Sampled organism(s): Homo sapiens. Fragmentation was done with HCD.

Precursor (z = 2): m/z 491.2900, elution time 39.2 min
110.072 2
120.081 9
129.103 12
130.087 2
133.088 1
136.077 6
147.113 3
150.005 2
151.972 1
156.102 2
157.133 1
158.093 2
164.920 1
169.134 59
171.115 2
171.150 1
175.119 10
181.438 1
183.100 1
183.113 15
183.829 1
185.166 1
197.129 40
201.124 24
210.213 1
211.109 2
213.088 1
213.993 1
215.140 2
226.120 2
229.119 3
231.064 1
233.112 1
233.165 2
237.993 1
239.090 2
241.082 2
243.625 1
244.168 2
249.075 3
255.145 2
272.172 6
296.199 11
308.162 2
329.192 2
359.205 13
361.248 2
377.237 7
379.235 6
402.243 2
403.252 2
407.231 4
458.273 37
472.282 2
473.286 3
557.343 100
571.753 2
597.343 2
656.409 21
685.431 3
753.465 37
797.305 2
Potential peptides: {"Q[+0.9840]VPVVVSPR": "99%"}
Share of listed intensity explained: 77%; Bond coverage: 7 of 8; From protein: ETS-related transcription factor Elf-1 (ELF1, P32519); Protein's organism: Homo sapiens; Neutral mass: 980.565 Da
Assigned peaks: y1 (175.119) | y2 (272.172) | y3 (359.205) | y4 (458.273) | y5 (557.343) | y6 (656.409) | y7 (753.465) | y7(2+) (377.237) | b2 (229.119) | y1-NH3 (158.093) | y2-NH3 (255.145) | b2-H2O (211.109) | b3-H2O (308.162) | b4-H2O (407.231) | a2 (201.124) | int. VP-CO (169.134) | int. VP (197.129) | int. VPV (296.199)